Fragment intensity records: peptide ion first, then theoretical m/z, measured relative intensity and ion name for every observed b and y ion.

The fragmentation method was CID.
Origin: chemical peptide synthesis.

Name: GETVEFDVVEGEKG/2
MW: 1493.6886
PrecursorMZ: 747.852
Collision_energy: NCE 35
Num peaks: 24
288.12 107 b3
359.19 107 y7++
387.19 107 b4
390.20 357 y4
516.23 250 b5
519.24 678 y5
604.30 71 y11++
618.31 464 y6
654.82 357 y12++
663.30 250 b6
710.34 285 b13++
717.38 357 y7
719.34 178 y13++
778.33 143 b7
832.40 606 y8
877.39 357 b8
976.46 500 b9
979.47 963 y9
1105.50 357 b10
1108.52 999 y10
1162.53 71 b11
1207.58 178 y11
1291.57 535 b12
1308.63 71 y12

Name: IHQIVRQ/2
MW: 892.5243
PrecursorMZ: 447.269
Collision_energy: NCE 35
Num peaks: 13
147.08 30 y1
246.65 20 b4++
251.15 749 b2
303.18 100 y2
374.23 180 b6++
379.21 240 b3
390.73 569 y6++
402.25 140 y3
492.29 50 b4
515.33 270 y4
591.36 80 b5
643.39 999 y5
747.46 100 b6

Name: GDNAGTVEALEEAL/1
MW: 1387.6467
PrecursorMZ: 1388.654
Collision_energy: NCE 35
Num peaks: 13
615.27 20 b7
645.35 20 y6
744.32 40 b8
774.39 60 y7
815.35 60 b9
873.46 20 y8
928.44 170 b10
1031.53 10 y10
1057.48 230 b11
1102.56 10 y11
1186.52 490 b12
1216.61 20 y12
1257.56 999 b13

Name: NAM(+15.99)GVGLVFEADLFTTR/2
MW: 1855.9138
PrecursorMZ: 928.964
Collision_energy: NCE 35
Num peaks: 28
276.17 10 y2
333.12 30 b3
377.21 120 y3
390.14 30 b4
489.21 160 b5
524.28 190 y4
546.23 20 b6
637.37 130 y5
659.32 140 b7
752.39 200 y6
758.39 270 b8
823.43 250 y7
836.42 290 y15++
871.94 60 y16++
905.45 100 b9
952.47 310 y8
1034.50 90 b10
1099.54 999 y9
1105.53 80 b11
1198.61 559 y10
1220.56 80 b12
1311.69 120 y11
1333.65 90 b13
1368.72 699 y12
1467.78 40 y13
1480.71 100 b14
1524.81 140 y14
1581.76 20 b15

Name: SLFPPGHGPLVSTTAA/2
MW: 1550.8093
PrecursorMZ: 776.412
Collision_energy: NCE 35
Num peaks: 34
262.14 30 y3
348.19 40 b3
363.19 30 y4
445.24 70 b4
450.22 110 y5
502.27 30 b10++
505.77 30 y11++
542.30 30 b5
549.29 120 y6
551.81 40 b11++
554.29 50 y12++
595.32 80 b12++
599.32 30 b6
602.82 390 y13++
645.85 90 b13++
662.37 50 y7
676.35 230 y14++
696.37 360 b14++
731.89 999 b15++
732.90 340 y15++
736.38 150 b7
759.42 290 y8
793.40 50 b8
816.45 90 y9
890.45 30 b9
953.51 30 y10
1003.54 120 b10
1010.53 30 y11
1102.60 549 b11
1107.58 320 y12
1189.64 80 b12
1204.63 140 y13
1290.68 80 b13
1351.70 10 y14

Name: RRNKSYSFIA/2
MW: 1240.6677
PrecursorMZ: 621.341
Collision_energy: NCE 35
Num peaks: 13
313.21 30 b2
403.23 30 b6++
427.25 30 b3
437.24 80 y4
446.74 50 b7++
465.24 20 y8++
520.28 320 b8++
543.29 30 y9++
555.35 120 b4
576.82 999 b9++
600.30 180 y5
815.43 40 y7
929.47 10 y8

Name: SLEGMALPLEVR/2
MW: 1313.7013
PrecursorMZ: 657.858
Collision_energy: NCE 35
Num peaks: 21
201.12 20 b2
274.19 40 y2
330.17 30 b3
387.19 20 b4
403.23 30 y3
516.31 10 y4
518.23 120 b5
557.80 150 y10++
589.27 220 b6
613.37 999 y5
614.34 270 y11++
702.35 390 b7
726.45 470 y6
797.49 460 y7
799.40 20 b8
912.49 20 b9
928.53 60 y8
985.55 160 y9
1041.53 40 b10
1114.59 50 y10
1140.60 20 b11